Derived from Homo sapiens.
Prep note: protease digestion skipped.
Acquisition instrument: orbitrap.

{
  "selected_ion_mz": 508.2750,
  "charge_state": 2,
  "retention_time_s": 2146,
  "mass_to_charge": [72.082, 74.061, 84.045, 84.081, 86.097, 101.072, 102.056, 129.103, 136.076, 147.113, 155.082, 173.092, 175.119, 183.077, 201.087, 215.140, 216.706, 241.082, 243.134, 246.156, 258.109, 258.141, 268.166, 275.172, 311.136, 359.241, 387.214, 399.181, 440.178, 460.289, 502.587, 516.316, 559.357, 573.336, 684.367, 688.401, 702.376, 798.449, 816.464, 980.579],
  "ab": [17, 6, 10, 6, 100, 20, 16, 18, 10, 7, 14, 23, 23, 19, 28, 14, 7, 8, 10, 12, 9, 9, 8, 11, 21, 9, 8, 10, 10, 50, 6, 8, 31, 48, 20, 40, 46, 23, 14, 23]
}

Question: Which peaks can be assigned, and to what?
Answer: 147.113 y1 +K | 275.172 y2 +Q | 516.316 y5 +GAL | 573.336 y6 +G | 702.376 y7 +E | 201.087 b2 +EA | 129.103 y1-H2O | 684.367 y7-H2O | 183.077 b2-H2O | 102.056 a1 | 173.092 a2 | 215.140 int IE-CO | 243.134 int IE | 84.045 imm E-H2O | 84.081 imm K-NH3 | 86.097 imm L/I | 101.072 imm Q

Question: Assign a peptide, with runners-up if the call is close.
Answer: EAIEGGALQK (almost certain, 99%)

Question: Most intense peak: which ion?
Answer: The signal at m/z 86.097 is annotated imm L/I: the immonium ion of leucine or isoleucine.

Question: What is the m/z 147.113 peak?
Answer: What appears at m/z 147.113 is y1, namely the last residue (K), charge 1+.

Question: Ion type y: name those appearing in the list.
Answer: y1, y2, y5, y6 and y7.

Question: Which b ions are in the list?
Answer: b2.